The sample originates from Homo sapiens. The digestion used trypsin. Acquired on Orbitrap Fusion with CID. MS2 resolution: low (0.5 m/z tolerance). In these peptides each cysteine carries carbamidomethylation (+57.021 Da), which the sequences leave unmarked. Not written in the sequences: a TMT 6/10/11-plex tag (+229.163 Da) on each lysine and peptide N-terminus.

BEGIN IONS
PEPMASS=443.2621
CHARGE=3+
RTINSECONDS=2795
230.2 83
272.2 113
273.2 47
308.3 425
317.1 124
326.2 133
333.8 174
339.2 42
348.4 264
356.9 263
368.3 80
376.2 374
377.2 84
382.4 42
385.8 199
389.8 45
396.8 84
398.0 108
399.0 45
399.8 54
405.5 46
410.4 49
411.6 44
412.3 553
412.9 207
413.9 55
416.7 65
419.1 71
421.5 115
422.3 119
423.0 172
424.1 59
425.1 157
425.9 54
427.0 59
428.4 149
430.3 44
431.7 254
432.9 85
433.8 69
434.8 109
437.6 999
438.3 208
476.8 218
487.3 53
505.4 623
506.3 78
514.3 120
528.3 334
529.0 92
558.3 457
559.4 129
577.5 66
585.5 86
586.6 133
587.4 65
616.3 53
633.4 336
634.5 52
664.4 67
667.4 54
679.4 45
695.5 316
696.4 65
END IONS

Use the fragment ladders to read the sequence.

Converting the precursor at m/z 443.2621 (3+) to neutral mass gives 1326.764 Da.

y series, C-terminal residue first, counted from water plus a proton (19.018):
y1 376.2: +357.2 = K(+229.16)
y2 505.4: +129.2 = E
y3 633.4: +128.0 = Q
From the last y ion to the whole peptide (MH+): 694.4 = a gap, left open

b-ion ladder, read starting at the N-terminus, from a single proton (1.007):
b2 430.3: +429.3 = a gap (could be A + E, or L/I + S, or T + V, after taking off the terminal +229.16, in either order)
b3 558.3: +128.0 = Q
b4 695.5: +137.2 = H
Whole peptide (MH+, less water) minus the last b ion: 614.3 = a gap, left open

The steps fix <gap 429.3>QHQEK, where a mass stands for residues that they leave open.

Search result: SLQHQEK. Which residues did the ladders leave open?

The gap of 429.3 is (tmt)-SL, calculated 429.279.
Total: 1326.766 Da calculated, 1326.764 Da from the precursor.

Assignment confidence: very high
Peak labels: b4^2 (348.4) | y1 (376.2) | y1+i (377.2) | y4^2 (385.8) | b5^2 or b2-H2O (412.3) | b2 (430.3) | precursor-H2O^3 (437.6) | b6^2 (476.8) | y2-H2O (487.3) | y2 (505.4) | b3 (558.3) | b3+i (559.4) | y3-NH3 (616.3) | y3 (633.4) | y3+i (634.5) | b4 (695.5) | b4+i (696.4)